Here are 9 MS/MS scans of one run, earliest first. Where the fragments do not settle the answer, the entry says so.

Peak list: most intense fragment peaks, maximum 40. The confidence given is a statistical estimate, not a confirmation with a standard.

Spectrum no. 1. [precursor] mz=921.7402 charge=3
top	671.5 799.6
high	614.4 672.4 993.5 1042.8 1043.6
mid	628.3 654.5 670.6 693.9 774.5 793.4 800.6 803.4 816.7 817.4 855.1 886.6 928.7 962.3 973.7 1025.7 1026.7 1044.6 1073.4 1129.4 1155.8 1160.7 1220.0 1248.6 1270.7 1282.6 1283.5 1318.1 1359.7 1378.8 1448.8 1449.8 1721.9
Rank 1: unknown

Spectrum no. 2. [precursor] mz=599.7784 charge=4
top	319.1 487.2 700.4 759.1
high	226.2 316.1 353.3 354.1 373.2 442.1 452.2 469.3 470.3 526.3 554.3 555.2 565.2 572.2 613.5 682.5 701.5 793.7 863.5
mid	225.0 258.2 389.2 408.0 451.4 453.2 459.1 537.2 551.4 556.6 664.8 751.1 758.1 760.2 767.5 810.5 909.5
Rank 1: QNQVKDNENVVNEYSSHLEK, carrying a sodium ion in place of a proton (+21.982 Da) at an undetermined site (tentative)
Peak assignments: 700.4 -> y(6), 452.2 -> b(4)-18, 701.5 -> y(6) isotope, 613.5 -> y(5), 353.3 -> b(3)-18, 863.5 -> y(7), 526.3 -> y(4), 226.2 -> b(2)-17, 389.2 -> y(3), 225.0 -> b(2)-18, 258.2 -> y(2)-18, 767.5 -> b(13)^2

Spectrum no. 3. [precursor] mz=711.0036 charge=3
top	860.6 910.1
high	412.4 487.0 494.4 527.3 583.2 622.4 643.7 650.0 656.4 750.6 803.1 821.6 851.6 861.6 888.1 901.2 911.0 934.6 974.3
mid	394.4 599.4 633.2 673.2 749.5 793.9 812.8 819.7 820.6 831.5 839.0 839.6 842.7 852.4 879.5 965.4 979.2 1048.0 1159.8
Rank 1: LAKVDATEESDLAQQYGVR, carrying a calcium ion in place of two protons (+37.947 Da) at an undetermined site (fairly confident)
Peak assignments: 910.1 -> y(16)^2, 860.6 -> y(15)^2, 821.6 -> y(7), 901.2 -> b(16)^2, 650.0 -> y(17)^3, 750.6 -> y(6), 934.6 -> y(8), 803.1 -> y(14)^2, 974.3 -> y(17)^2, 412.4 -> b(4), 494.4 -> y(4), 622.4 -> y(5), 527.3 -> b(5), 394.4 -> b(4)-18, 599.4 -> b(11)^2, 819.7 -> b(15)^2, 793.9 -> y(14)-18^2, 979.2 -> b(18)^2

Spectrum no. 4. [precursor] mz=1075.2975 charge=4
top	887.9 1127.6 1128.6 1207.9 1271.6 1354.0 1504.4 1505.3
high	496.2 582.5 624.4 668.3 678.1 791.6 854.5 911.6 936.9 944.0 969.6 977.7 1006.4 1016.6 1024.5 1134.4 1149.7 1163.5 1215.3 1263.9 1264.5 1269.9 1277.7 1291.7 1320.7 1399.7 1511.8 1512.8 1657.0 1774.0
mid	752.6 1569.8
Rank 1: KPPDADGC(+71.04)LHADPDLGVLC(+57.02)PTGC(+57.02)QLQDTLVKQERPVRK (doubtful)
Peak assignments: 1127.6 -> y(19)^2, 1504.4 -> y(26)^2, 1354.0 -> y(11), 1291.7 -> b(12), 1215.3 -> b(33)^3, 624.4 -> b(6), 1263.9 -> y(21)^2, 1016.6 -> b(28)^3, 1657.0 -> y(29)-18^2 or b(16)-17, 752.6 -> b(14)^2

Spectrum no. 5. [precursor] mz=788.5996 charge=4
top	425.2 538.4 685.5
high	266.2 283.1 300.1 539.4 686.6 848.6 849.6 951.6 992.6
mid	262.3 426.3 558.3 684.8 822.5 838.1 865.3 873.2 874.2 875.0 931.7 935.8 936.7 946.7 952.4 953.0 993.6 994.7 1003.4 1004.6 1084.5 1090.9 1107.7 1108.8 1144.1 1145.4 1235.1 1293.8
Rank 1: NGQPESEDKYGTTTSQLDADGSYFLYSR with a sodium ion in place of a proton (+21.982 Da); the site is not settled (tentative)
Peak assignments: 685.5 -> y(5), 538.4 -> y(4), 425.2 -> y(3), 848.6 -> y(6), 992.6 -> y(8), 300.1 -> b(3), 686.6 -> y(5) isotope, 951.6 -> y(25)^3, 283.1 -> b(3)-17, 849.6 -> y(6) isotope, 539.4 -> y(4) isotope, 1107.7 -> y(9), 822.5 -> y(14)^2, 426.3 -> y(3) isotope, 993.6 -> y(8) isotope, 1108.8 -> y(9) isotope, 873.2 -> y(15)^2, 1084.5 -> y(19)^2, 262.3 -> y(2)

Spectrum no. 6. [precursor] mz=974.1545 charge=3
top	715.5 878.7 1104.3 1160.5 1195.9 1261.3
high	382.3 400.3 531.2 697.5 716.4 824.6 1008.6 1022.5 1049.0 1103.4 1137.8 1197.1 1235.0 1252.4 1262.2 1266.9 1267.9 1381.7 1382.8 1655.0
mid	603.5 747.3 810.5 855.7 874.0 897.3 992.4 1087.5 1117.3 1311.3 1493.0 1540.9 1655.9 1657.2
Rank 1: GDKVMAIYEGFTVQN(+0.98)EANKYQLSVSK (leaning) / GDKVMAIYEGFTVQNEAN(+0.98)KYQLSVSK (doubtful)
Localization is not certain.
Peak assignments (best match): 1160.5 -> y(20)^2, 1261.3 -> y(22)^2, 1195.9 -> y(21)^2, 715.5 -> b(7), 878.7 -> b(8), 400.3 -> b(4), 1103.4 -> y(19)^2, 1266.9 -> y(11), 824.6 -> y(7), 531.2 -> b(5), 382.3 -> b(4)-18, 1252.4 -> y(22)-18^2, 1137.8 -> y(10), 1655.0 -> b(15), 1267.9 -> y(11) isotope, 697.5 -> b(7)-18 or b(13)-18^2, 1049.0 -> b(19)^2, 1381.7 -> y(12), 855.7 -> y(15)^2, 1655.9 -> b(15) isotope

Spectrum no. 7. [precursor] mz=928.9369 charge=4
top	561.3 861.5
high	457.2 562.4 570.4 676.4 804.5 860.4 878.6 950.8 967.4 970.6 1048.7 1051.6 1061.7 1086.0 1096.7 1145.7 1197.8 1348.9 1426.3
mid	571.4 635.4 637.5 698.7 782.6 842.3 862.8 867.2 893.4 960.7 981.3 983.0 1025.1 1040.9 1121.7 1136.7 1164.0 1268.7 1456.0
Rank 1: DFGHIQYVAAYRVAYSDDGVTWTEYKDPETSK selected as M+1 (fairly confident)
Peak assignments: 561.3 -> y(5), 861.5 -> b(7), 1086.0 -> y(28)^3, 1096.7 -> y(9) or y(19)^2, 1051.6 -> b(27)^3, 457.2 -> b(4), 570.4 -> b(5), 676.4 -> y(6), 562.4 -> y(5) isotope, 967.4 -> y(8), 804.5 -> y(7), 1197.8 -> y(10), 1426.3 -> y(25)^2, 960.7 -> b(8)

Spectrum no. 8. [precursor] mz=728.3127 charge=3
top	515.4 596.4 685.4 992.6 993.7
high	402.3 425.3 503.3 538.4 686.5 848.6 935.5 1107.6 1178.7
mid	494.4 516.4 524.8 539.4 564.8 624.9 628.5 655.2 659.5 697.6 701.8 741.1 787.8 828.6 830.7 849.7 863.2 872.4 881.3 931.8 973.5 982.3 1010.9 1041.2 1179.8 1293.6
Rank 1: YGTTTSQLDADGSYFLYSR plus a calcium ion in place of two protons (+37.947 Da), site not determined (fairly confident)
Peak assignments: 992.6 -> y(8), 685.4 -> y(5), 596.4 -> b(11)^2, 993.7 -> y(8) isotope, 538.4 -> y(4), 848.6 -> y(6), 503.3 -> b(9)^2, 425.3 -> y(3), 1107.6 -> y(9), 686.5 -> y(5) isotope, 935.5 -> y(7), 1178.7 -> y(10), 539.4 -> y(4) isotope, 494.4 -> b(9)-18^2, 624.9 -> b(12)^2, 849.7 -> y(6) isotope, 881.3 -> y(15)^2, 1010.9 -> y(18)^2, 982.3 -> y(17)^2, 931.8 -> y(16)^2, 830.7 -> y(14)^2, 659.5 -> b(13)-18^2, 1179.8 -> y(10) isotope, 741.1 -> b(14)-18^2

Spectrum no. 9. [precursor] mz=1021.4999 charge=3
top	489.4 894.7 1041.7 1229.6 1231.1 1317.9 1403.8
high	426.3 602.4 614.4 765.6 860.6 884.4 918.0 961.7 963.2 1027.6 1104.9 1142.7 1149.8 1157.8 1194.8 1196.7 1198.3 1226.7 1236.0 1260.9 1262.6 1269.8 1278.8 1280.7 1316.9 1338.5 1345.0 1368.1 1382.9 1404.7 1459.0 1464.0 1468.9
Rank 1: SVEDLRN(+0.98)NVESVSQTSSSTFEYITQLK (tentative) / SVEDLRNN(+0.98)VESVSQTSSSTFEYITQLK (doubtful) / SVEDLRNNVESVSQ(+0.98)TSSSTFEYITQLK (doubtful)
Localization is not certain.
Peak assignments (best match): 1229.6 -> y(10), 1231.1 -> b(22)^2, 1041.7 -> y(8), 489.4 -> y(4), 1403.8 -> y(12), 894.7 -> y(7), 765.6 -> y(6), 1459.0 -> b(26)^2, 1157.8 -> b(10), 1338.5 -> b(24)^2, 1278.8 -> b(23)-18^2, 1142.7 -> y(9), 1404.7 -> y(12) isotope, 1226.7 -> b(11)-18, 1316.9 -> y(11) or y(23)^2, 1149.8 -> b(21)^2, 602.4 -> y(5), 860.6 -> y(15)^2

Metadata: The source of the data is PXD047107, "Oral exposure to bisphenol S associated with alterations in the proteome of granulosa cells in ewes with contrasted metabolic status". The sample originates from Ovis aries. The sample: strain: Ile-de-France; material: granulosa cells from preovulatory follicles; fraction: gel band 2. Protease for the digest: trypsin. The instrument was LTQ Orbitrap Velos. Expect fragment mass errors of up to 0.5 m/z.